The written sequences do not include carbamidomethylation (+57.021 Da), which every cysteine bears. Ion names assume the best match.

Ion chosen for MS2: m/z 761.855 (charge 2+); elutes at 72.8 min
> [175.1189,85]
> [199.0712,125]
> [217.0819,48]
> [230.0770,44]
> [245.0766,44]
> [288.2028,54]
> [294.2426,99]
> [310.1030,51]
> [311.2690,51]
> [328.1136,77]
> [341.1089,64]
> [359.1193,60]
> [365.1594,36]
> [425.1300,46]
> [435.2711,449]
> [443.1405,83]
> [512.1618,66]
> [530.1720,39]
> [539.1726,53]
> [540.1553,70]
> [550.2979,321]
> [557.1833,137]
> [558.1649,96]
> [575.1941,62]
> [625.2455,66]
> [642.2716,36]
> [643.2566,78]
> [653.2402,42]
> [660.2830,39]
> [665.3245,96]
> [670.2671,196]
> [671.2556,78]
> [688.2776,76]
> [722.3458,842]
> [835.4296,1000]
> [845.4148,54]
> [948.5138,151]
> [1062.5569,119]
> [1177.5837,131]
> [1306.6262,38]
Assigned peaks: y1 +R 175.1189, y2 +L 288.2028, y3 +F 435.2711, y4 +N[+0.9840] 550.2979, y5 +D 665.3245, y6 +G 722.3458, y7 +L 835.4296, y8 +I 948.5138, y9 +N 1062.5569, y10 +D 1177.5837, y11 +E 1306.6262, b2 +ES 217.0819, b5 +EDN 575.1941, b6 +I 688.2776, b2-H2O 199.0712, b3-H2O 328.1136, b4-H2O 443.1405, b5-H2O 557.1833, b5-NH3 558.1649, b6-H2O 670.2671, b6-NH3 671.2556, a6 660.2830, int. DN 230.0770, int. ED 245.0766, int. EDN-H2O 341.1089, int. EDN 359.1193
Ranking:
* ESEDNILGDN[+0.9840]FLR 0.99
Mods: deamidation on N10 | Monoisotopic mass: 1521.6947 Da | Intensity explained: 85% | Bond coverage: 11 of 12 | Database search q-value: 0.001 | Protein match: Secreted aspartic protease 5 (SAP5, P43094) | Order not fixed by the main ion series: E1-S2

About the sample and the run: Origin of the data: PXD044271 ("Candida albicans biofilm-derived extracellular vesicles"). Derived from Candida albicans. Protease used: trypsin. Acquisition instrument: Q Exactive HF.